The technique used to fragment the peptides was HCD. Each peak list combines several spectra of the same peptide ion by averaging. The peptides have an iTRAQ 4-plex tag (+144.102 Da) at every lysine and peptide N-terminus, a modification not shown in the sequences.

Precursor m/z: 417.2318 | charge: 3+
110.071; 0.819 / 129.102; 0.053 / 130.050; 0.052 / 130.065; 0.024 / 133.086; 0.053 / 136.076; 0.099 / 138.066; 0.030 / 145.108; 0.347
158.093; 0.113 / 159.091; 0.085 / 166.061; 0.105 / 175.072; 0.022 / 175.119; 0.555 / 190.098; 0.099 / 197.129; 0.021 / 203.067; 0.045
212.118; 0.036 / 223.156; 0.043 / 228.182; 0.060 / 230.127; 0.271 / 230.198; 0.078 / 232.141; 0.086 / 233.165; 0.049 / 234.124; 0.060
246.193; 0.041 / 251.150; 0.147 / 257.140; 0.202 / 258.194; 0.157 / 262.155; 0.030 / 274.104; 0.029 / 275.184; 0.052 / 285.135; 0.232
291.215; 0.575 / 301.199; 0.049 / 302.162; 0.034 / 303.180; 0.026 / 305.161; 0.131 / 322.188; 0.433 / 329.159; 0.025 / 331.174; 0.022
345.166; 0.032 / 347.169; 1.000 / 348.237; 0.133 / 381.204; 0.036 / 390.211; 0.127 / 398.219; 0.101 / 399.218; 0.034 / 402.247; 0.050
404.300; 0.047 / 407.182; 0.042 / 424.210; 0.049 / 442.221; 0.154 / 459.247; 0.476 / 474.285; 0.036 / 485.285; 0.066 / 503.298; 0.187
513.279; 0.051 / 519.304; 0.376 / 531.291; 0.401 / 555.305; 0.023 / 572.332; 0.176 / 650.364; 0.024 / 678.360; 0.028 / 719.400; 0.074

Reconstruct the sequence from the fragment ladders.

The neutral mass is 1248.674 Da for the 3+ precursor at m/z 417.2318.

y ladder, read from the C-terminal end, beginning with water plus a proton (19.018):
y1 175.119: +156.101 = R
y2 322.188: +147.069 = F
y3 459.247: +137.059 = H
y4 572.332: +113.085 = L/I
y5 719.400: +147.068 = F
Last y ion to MH+: 530.28 = an unresolved gap

b series, N-terminal residue first, counted from a proton (1.007):
b1 232.141: +231.134 = S with the terminal +144.10
b2 347.169: +115.028 = D
b4 531.291: +184.122 = a gap that may be A + L/I (this step gives no order)
b5 678.360: +147.069 = F

From these steps alone: SD{184.122}FLHFR. L = Leu or Ile.

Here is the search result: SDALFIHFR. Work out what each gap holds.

AL accounts for the 184.122 gap (calc. 184.121).
Total: 1248.674 Da calculated, 1248.674 Da from the precursor.

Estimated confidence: very strong
Marked peaks: {"110.071": "Imm-H", "145.108": "cleaved tag", "158.093": "y_1-NH3", "175.119": "y_1", "223.156": "int. IH-CO", "230.127": "y_3(2+)", "232.141": "b_1", "251.150": "int. IH", "257.140": "int. HF-CO", "285.135": "int. HF", "305.161": "y_2-NH3", "322.188": "y_2", "329.159": "b_2-H2O", "347.169": "b_2", "390.211": "a_3", "398.219": "int. FIH", "399.218": "int. FIH 13C", "442.221": "y_3-NH3", "459.247": "y_3", "503.298": "a_4", "513.279": "b_4-H2O", "531.291": "b_4", "555.305": "y_4-NH3", "572.332": "y_4", "650.364": "a_5", "678.360": "b_5", "719.400": "y_5"}